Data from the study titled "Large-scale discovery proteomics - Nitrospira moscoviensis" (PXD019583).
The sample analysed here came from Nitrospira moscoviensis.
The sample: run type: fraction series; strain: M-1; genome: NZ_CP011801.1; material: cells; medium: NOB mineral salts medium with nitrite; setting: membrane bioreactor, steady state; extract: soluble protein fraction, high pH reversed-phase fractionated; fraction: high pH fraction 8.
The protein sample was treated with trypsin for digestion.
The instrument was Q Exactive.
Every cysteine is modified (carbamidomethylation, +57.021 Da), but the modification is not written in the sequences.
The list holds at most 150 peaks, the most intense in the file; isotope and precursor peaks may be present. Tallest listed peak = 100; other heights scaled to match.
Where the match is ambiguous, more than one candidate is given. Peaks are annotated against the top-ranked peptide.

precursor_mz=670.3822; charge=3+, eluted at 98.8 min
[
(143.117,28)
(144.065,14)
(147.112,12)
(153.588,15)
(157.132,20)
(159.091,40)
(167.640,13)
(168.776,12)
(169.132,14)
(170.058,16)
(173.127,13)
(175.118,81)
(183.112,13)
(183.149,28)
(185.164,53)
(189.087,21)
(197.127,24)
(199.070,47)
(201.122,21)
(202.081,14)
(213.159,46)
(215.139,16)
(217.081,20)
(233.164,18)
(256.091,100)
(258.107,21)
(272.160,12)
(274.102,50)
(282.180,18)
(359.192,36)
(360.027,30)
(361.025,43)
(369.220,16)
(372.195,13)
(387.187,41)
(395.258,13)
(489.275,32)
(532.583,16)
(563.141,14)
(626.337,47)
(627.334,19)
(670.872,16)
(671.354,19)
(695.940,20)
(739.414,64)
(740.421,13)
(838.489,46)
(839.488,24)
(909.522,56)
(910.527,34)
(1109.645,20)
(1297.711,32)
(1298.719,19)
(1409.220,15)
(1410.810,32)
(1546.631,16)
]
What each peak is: 173.127 LS-CO internal, 175.118 y1, 183.112 LS-H2O internal, 185.164 IV-CO internal, 189.087 a2, 199.070 b2-H2O, 201.122 LS internal, 202.081 NS internal, 213.159 IV internal, 217.081 b2, 256.091 b3-H2O, 272.160 TGI internal, 274.102 b3, 359.192 a4, 387.187 b4, 489.275 y4, 626.337 y5, 627.334 y5 13C, 739.414 y6, 740.421 y6 13C, 838.489 y7, 839.488 y7 13C, 909.522 y8, 910.527 y8 13C, 1109.645 y10, 1297.711 y12, 1298.719 y12 13C, 1410.810 y13
Likeliest peptide: DTGIIVLSTSLAVLHINSR
How sure: very high, 99%
PTMs: none; Formula: C88H153N25O28; Monoisotopic mass: 2008.1317 Da; Share of listed intensity explained: 65%; Backbone bonds with an ion: 12 of 18; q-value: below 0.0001; Taxon: Nitrospira moscoviensis; Precursor neutral mass: 2008.125 Da; Stretches of unproven order: D1-T2, I5-V6, S8-T9, S10-L11, I16-S18